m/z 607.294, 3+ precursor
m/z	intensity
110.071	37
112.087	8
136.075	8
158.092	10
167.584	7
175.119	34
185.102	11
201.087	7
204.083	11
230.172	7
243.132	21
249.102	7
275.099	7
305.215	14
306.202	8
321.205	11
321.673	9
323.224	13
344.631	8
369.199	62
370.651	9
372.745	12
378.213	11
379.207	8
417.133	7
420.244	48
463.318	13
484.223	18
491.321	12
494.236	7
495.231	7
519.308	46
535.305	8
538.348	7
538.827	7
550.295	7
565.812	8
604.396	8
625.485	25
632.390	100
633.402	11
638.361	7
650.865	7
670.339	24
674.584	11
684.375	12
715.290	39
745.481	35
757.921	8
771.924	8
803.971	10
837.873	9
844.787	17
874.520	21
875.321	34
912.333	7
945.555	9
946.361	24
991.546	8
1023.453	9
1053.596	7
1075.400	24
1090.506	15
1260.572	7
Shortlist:
1. (tmtpro)-DVLLEAC(cam)C(cam)ADGHR (very strong, 99%)
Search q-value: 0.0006; Protein's organism: Homo sapiens; Measured neutral mass: 1818.860 Da
Matched peaks: b3 = 632.390, y3 = 369.199, b1 = 420.244, b2 = 519.308, y6 = 715.290, imm H = 110.071, b4 = 745.481, y7 = 875.321, y1 = 175.119, y9 = 1075.400, y8 = 946.361, b5 = 874.520, internal-LE = 243.132, y4 = 484.223, tag ion = 305.215, a2 = 491.321, y3++ = 185.102, y1-NH3 = 158.092, b6 = 945.555, a3 = 604.396, imm R-NH3 = 112.087, internal-EA = 201.087

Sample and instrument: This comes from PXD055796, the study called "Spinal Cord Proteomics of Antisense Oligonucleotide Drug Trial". Source organism: Homo sapiens. Experimental condition: run type: fraction series; material: spinal cord tissue; extract: high-pH reversed-phase peptide fraction; fraction: 55. The peptides come from proteins digested with trypsin. MS instrument: Orbitrap Astral | fragmentation: HCD.